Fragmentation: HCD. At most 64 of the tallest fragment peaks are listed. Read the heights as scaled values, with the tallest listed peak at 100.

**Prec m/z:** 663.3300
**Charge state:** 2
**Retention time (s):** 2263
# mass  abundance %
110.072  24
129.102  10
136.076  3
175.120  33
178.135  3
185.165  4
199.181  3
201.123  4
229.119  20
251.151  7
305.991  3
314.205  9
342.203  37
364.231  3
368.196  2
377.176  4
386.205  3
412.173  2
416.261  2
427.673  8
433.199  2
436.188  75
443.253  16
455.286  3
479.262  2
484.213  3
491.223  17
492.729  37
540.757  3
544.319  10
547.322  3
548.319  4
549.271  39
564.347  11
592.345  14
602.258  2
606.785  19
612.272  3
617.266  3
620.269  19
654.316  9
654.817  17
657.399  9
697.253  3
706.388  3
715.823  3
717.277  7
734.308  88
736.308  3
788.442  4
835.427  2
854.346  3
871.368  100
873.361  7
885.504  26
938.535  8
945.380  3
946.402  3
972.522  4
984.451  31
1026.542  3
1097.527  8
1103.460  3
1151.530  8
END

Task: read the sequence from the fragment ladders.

The neutral mass is 1324.645 Da for the 2+ precursor at m/z 663.3300.

y ions, from the C-terminus, starting at water plus a proton (19.018):
y1 175.120: +156.102 = R
y3 377.176: +202.056 = perhaps D + S (order unknown)
y4 491.223: +114.047 = N
y5 620.269: +129.046 = E
y6 734.308: +114.039 = N
y7 871.368: +137.060 = H
y8 984.451: +113.083 = L/I
y9 1097.527: +113.076 = L/I
From the final y ion to the full peptide (MH+): 228.13 = perhaps D + L/I, or E + V (order unknown)

The b series goes from the N-terminus, and its starting value is a proton (1.007):
b2 229.119: +228.112 = perhaps D + L/I, or E + V, or M + P (order unknown)
b3 342.203: +113.084 = L/I
b4 455.286: +113.083 = L/I
b5 592.345: +137.059 = H
b6 706.388: +114.043 = N
b7 835.427: +129.039 = E
b(n) 1151.530: +316.103 = a gap (residues unknown)
How far from the last b ion to MH+ minus water? 156.11 = R

So far the sequence reads <228.112>LLHNEN<202.056>R, with masses in place of the unread parts. Leu and Ile weigh the same, so both are written L.

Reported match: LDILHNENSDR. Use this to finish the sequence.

LD weighs 228.111, for the gap of 228.112.
SD weighs 202.059, for the gap of 202.056.
The whole peptide comes to 1324.637 Da, against 1324.645 measured.

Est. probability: 0.99
Fragment matches: 871.368 (y7) | 734.308 (y6) | 436.188 (y7++) | 549.271 (y9++) | 342.203 (b3) | 492.729 (y8++) | 175.120 (y1) | 984.451 (y8) | 110.072 (imm. H) | 229.119 (b2) | 620.269 (y5) | 606.785 (y10++) | 654.817 (prec-NH3++) | 491.223 (y4) | 592.345 (b5) | 654.316 (prec-H2O++) | 314.205 (a3) | 1151.530 (b10) | 1097.527 (y9) | 427.673 (y7-NH3++) | 717.277 (y6-NH3) | 251.151 (int(LH)) | 201.123 (a2) | 377.176 (y3) | 484.213 (y8-NH3++) | 455.286 (b4) | 540.757 (y9-NH3++) | 706.388 (b6) | 854.346 (y7-NH3) | 602.258 (y5-H2O) | 479.262 (int(DILH)) | 835.427 (b7)